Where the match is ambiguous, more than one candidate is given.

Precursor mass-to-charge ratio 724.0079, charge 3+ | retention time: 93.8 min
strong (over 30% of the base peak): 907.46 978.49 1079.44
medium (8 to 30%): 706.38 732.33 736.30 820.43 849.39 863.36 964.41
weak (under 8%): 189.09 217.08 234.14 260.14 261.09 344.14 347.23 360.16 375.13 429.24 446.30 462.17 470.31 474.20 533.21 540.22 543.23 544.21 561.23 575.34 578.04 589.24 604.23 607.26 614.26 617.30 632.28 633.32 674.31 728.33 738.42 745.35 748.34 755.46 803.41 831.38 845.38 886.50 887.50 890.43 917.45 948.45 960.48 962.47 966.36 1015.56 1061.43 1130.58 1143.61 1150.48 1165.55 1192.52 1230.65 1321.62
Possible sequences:
* SEMKMEIDDLASNMEVISK 0.99
Theoretical neutral mass: 2169.0003 Da
Matched intensity: 76%
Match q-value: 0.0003
Protein match: Myosin-1 (Myh1, Q5SX40)
Protein positions: 1229-1247
Species: Mus musculus
Neutral mass: 2169.002 Da
Fragment matches:
y2 234.14
y3 347.23
y4 446.30
y5 575.34
y6 706.38
y7 820.43
y8 907.46
y9 978.49
y12 1321.62
b2 217.08
b5 607.26
b6 736.30
b7 849.39
b8 964.41
b9 1079.44
b9++ 540.22
b10 1192.52
b11++ 632.28
y8-NH3 890.43
y9-H2O 960.48
b5-H2O 589.24
b9-H2O 1061.43
a2 189.09
int(MK) 260.14
int(EM) 261.09
int(IDD) 344.14
int(MEV) 360.16
int(NME) 375.13
int(EVIS) 429.24
int(SNME) 462.17
int(NMEV) 474.20

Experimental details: Taxon: Mus musculus. Dentaries cleaned, crushed, HCl-demineralised; pellet resuspended in ammonium bicarbonate/DTT/urea, trypsin digested; nano-LC C18 120 min gradient on Q Exactive, DDA top-10, label-free spectral counting. Experimental condition: strain: CBB6F1; material: mandible (dentary); genotype: wild type; treatment: post-mortem at 21 °C; time: 24 h post-mortem. Peptides were generated by digestion with trypsin. Spectrometer: Q Exactive.